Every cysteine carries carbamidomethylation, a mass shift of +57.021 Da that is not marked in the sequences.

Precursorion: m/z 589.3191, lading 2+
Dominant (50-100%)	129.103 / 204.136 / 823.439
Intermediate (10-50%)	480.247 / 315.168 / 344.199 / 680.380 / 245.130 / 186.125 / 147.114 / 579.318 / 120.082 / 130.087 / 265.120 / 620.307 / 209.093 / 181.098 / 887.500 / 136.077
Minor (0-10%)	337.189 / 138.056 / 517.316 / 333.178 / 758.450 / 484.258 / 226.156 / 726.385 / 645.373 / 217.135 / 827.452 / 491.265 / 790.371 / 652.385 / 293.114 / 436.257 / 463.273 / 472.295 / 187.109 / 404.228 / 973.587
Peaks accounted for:
imm F: 120.082
y1-H2O: 129.103
y1-NH3: 130.087
y1: 147.114
y2-H2O: 186.125
y2-NH3: 187.109
y2: 204.136
b2-H2O: 209.093
PF-CO internal: 217.135
PK internal: 226.156
PF internal: 245.130
y3-H2O: 315.168
y3: 333.178
b3-H2O: 337.189
PFV internal: 344.199
KPFV internal: 472.295
y4: 480.247
PFVF internal: 491.265
y5: 579.318
PFVFE internal: 620.307
b6-H2O: 680.380
y6: 726.385
y7: 823.439
b7-H2O: 827.452
Sequence: EPKPFVFEGK (near certain)
Modifications: none; Molecular formula: C57H84N12O15; Stretches of unproven order: E1-K3

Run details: Material from Homo sapiens was analysed. Cleaved with trypsin. Fragmentation was done with HCD.